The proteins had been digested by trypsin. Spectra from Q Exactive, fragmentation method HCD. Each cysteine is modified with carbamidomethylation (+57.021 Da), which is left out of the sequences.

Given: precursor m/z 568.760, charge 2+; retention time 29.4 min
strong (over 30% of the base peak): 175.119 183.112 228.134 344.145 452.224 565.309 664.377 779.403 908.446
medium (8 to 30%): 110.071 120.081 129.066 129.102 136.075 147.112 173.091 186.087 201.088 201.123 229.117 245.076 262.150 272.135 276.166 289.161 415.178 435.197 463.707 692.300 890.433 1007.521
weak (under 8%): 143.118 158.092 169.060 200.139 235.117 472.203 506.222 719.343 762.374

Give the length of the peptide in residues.
The peptide is 9 residues long.

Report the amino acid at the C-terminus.
Arginine, i.e. R.

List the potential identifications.
1. [Gln->pyro-Glu]-QVPHWDESR [0.99]

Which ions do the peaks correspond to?
175.12 (y1); 262.15 (y2); 506.22 (y4); 692.30 (y5); 415.18 (y6^2); 463.71 (y7^2); 158.09 (y1-NH3); 183.11 (a2); 110.07 (imm(H))

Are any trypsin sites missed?
No missed cleavages.

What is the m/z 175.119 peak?
Identity of m/z 175.119: y1 - the last residue (R), charge 1+.

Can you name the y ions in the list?
y1, y2, y4, y5, y6 and y7.